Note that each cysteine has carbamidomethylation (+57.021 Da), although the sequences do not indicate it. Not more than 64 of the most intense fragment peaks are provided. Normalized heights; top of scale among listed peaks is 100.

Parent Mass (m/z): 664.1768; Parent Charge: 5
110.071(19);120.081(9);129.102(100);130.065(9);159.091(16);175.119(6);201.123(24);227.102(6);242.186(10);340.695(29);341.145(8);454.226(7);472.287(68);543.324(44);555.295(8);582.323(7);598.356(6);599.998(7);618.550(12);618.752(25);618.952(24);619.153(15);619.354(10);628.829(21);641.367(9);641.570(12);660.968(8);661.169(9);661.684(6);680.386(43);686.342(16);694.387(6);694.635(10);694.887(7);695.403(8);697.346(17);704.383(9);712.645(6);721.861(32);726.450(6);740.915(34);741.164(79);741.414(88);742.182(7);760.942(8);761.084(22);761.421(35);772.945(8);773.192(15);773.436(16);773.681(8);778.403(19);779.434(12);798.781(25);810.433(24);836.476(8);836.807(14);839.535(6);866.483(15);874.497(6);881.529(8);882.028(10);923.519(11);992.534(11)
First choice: DIKPENLLLGLKGELKIADFGWSVHAPSLR (confidence 99%)
Chemical formula: C153H246N40O42
Monoisotopic mass: 3315.8343 Da
Share of listed intensity explained: 57%
Cleavages seen: 18 of 29
Protein match: Aurora kinase B (AURKB, Q96GD4)
Taxon: Homo sapiens
Residues the ladder does not order: D1-I2, K3-N6, G10-L11, G13-E14, L15-K16, G21-W22, S23-V24, P27-L29
Ion assignments: 110.071 immonium H, 120.081 immonium F, 159.091 immonium W, 175.119 y1, 201.123 a2, 227.102 internal PE, 242.186 internal IK, 340.695 y6^2, 341.145 internal PEN, 454.226 internal PENL, 472.287 y4, 543.324 y5, 555.295 y10^2, 618.550 y28^5, 618.752 y28^5+i, 618.952 y28^5+2i, 619.153 y28^5+3i, 628.829 y11^2, 661.684 y18^3, 680.386 y6, 686.342 y12^2, 697.346 b6, 704.383 y19^3, 721.861 y13^2, 760.942 b14^2, 761.084 y21^3, 761.421 y21^3+i, 778.403 y14^2, 798.781 y22^3, 810.433 b7, 836.476 y23^3, 836.807 y23^3+i, 866.483 y8, 881.529 b16^2, 882.028 b16^2+i, 923.519 b8

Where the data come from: Species sampled: Homo sapiens. Protease for the digest: trypsin. Note that fragmentation was by HCD.